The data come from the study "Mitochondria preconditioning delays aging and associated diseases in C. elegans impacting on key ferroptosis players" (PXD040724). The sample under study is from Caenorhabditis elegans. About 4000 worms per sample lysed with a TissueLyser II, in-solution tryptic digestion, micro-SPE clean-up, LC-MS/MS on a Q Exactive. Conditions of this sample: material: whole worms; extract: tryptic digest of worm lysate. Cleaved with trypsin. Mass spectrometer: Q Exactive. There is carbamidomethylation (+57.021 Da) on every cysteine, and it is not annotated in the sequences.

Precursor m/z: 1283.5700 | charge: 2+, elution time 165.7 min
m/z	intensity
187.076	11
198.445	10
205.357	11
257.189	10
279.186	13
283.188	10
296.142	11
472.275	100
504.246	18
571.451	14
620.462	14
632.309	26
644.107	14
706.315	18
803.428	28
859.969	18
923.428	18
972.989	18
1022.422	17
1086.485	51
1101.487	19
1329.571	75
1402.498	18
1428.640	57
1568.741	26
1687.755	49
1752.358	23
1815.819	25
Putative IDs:
#1 VSFTNMAQCVVNEYSGFCPLDK - 90%
Mods: only the fixed ones
Formula: C111H168N28O36S3
Intensity explained: 60%
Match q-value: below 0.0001
Precursor neutral mass: 2565.125 Da
Peak identities:
472.275 → y4
632.309 → y5
706.315 → y12-NH3^2
923.428 → y8
1022.422 → b9-NH3
1086.485 → y9
1329.571 → y11
1428.640 → y12
1687.755 → y14
1815.819 → y15